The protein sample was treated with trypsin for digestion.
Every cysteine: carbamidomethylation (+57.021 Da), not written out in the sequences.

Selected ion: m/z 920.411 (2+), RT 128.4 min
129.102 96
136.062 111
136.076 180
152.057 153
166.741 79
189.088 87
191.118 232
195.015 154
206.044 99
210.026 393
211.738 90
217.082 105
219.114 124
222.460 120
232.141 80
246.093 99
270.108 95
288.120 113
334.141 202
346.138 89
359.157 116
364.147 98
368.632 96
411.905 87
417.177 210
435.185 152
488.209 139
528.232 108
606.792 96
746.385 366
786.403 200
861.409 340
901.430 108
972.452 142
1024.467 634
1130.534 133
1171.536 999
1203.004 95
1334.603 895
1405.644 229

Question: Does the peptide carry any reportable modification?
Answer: No.

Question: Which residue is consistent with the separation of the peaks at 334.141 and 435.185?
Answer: Subtraction gives 101.044, which matches the residue mass of threonine (T) (101.048).

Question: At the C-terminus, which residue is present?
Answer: R (arginine).

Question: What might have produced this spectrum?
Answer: AFDTAYFYDNEASLGR (prob. 99%)

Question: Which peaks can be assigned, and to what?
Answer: y10 at 1171.536, y11 at 1334.603, y9 at 1024.467, y7 at 746.385, y8 at 861.409, a2 at 191.118, y12 at 1405.644, b4-H2O at 417.177, b3 at 334.141, immonium Y at 136.076, b4 at 435.185, b5-H2O at 488.209, b2 at 219.114, DTA internal at 288.120, DT internal at 217.082, DTA-H2O internal at 270.108, DT-CO internal at 189.088, y2 at 232.141

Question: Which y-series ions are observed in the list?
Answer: y2, y7, y8, y9, y10, y11 and y12.

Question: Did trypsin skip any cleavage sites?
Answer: Zero missed sites.

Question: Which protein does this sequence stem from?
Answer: Oxidoreductase of aldo/keto reductase family, subgroup 1 (yvgN_2, A0A8G2MA11), residues 43 to 58; number of other genes with the same peptide: 10.